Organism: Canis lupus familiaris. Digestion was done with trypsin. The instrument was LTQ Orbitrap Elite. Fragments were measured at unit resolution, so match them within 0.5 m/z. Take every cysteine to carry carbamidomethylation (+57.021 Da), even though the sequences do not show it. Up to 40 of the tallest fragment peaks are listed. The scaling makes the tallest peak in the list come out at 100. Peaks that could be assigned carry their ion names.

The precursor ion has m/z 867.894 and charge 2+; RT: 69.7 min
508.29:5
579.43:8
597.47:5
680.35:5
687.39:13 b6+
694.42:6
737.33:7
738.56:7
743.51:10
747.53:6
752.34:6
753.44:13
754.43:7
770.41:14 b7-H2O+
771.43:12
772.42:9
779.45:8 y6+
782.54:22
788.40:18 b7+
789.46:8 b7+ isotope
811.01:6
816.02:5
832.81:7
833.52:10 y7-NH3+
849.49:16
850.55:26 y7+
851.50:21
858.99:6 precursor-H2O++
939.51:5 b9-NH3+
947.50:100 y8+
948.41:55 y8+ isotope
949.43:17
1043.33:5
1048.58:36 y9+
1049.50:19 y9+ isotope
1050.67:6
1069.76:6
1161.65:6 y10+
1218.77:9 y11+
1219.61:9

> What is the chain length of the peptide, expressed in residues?
Length: 15 residues.

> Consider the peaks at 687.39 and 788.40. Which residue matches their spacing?
A gap of 101.01 fits threonine (T), residue mass 101.05.

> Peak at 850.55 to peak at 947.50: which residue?
A residue mass of 97.05, that of proline (P), matches the observed gap of 96.95.

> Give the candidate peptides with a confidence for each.
LENCGLTPASCEDLR (99%)

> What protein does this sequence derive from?
Ribonuclease/angiogenin inhibitor 1 (RNH1, A0A8C0TL53), residues 310 to 324.

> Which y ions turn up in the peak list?
y6, y7, y8, y9, y10 and y11.

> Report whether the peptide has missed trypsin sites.
None.